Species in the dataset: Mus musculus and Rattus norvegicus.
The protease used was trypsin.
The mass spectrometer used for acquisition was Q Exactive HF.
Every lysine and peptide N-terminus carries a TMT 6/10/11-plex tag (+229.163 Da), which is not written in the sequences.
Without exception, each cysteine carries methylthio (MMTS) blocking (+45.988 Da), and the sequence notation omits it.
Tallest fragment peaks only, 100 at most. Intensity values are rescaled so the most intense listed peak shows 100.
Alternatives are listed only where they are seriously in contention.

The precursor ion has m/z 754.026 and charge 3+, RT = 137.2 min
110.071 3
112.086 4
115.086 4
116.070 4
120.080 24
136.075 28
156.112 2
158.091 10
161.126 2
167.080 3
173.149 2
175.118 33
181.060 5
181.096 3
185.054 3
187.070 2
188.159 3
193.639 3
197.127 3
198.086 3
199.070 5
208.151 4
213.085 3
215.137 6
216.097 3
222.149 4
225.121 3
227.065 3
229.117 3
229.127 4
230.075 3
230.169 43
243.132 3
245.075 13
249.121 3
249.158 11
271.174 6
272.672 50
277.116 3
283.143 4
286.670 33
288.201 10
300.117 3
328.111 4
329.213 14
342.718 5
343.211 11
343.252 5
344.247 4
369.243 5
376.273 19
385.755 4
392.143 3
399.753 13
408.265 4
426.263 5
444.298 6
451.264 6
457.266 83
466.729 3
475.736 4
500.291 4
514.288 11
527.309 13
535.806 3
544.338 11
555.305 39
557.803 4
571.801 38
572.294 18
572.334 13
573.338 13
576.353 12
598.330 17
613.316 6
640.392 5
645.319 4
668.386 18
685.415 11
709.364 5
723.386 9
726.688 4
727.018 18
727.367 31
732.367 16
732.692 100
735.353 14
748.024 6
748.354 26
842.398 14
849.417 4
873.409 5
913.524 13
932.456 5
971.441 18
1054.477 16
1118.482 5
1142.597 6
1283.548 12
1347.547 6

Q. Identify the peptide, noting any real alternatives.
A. RGEIIDNDM(ox)EDEFYLR
Probability correct: 99%
Runners-up: none

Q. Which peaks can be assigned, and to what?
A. immonium R-NH3 at 112.086 | immonium F at 120.080 | immonium Y at 136.075 | y1-NH3 at 158.091 | y1 at 175.118 | internal-GE at 187.070 | b1^2 at 193.639 | internal-EI-CO at 215.137 | b2^2 at 222.149 | internal-EI-H2O at 225.121 | internal-ED-H2O at 227.065 | internal-ID at 229.117 | internal-DN at 230.075 | whole tag at 230.169 | internal-EI at 243.132 | internal-ED at 245.075 | internal-EF-CO at 249.121 | y2-NH3 at 271.174 | internal-EF at 277.116 | b3^2 at 286.670 | y2 at 288.201 | b4^2 at 343.211 | internal-DEF at 392.143 | b5^2 at 399.753 | b2-NH3 at 426.263 | y3 at 451.264 | b6^2 at 457.266 | b7^2 at 514.288 | a3 at 544.338 | b3-NH3 at 555.305 | b8^2 at 571.801 | b3 at 572.334 | y4 at 598.330 | b9^2 at 645.319 | b4-NH3 at 668.386 | b4 at 685.415 | y5-H2O at 709.364 | y5 at 727.367 | precursor-CH4SO^3 at 732.692 | precursor-H2O^3 at 748.024 | precursor-NH3^3 at 748.354 | y6 at 842.398 | b6 at 913.524 | y7 at 971.441 | y8-CH4SO at 1054.477 | y8 at 1118.482 | b8 at 1142.597 | y10-CH4SO at 1283.548 | y10 at 1347.547